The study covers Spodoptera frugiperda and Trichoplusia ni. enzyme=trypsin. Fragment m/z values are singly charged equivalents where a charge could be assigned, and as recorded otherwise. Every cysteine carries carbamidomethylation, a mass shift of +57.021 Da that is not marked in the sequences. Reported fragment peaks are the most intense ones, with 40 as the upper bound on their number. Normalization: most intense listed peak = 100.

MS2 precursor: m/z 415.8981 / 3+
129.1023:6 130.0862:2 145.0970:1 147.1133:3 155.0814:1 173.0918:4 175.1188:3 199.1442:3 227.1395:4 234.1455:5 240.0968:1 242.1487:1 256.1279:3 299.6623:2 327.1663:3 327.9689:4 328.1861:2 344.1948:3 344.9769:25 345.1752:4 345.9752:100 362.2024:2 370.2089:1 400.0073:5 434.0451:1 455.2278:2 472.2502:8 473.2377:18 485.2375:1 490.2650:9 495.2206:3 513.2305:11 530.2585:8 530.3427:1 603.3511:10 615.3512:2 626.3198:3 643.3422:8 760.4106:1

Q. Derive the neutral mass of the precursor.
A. 1244.672 Da, the result of (m/z minus 1.00728) times 3.

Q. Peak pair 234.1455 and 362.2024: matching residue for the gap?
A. The interval measures 128.0569 and matches glutamine (Q), residue mass 128.0586.

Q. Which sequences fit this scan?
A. KASENIIQQSK (high, 99%)

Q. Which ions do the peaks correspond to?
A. y1-H2O+ (129.10); y1-NH3+ (130.09); y1+ (147.11); y3-NH3++ (173.09); y2+ (234.15); y3-H2O+ (344.19); y3-NH3+ (345.18); y3+ (362.20); internal IQQ (370.21); y4-H2O+ (472.25); y4-NH3+ (473.24); y4+ (490.27); b5-NH3+ (513.23); b5+ (530.26); y5+ (603.35); a6+ (615.35); b6-NH3+ (626.32); b6+ (643.34)

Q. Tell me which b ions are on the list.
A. b5 and b6.

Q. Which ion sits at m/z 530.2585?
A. Ion: b5+. m/z: 530.2585. Corresponds to the first 5 residues (KASEN), charge 1+.

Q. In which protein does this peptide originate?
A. Polypeptide N-acetylgalactosaminyltransferase (LOC113507745, A0A7E5X012, Trichoplusia ni), residues 45 to 55.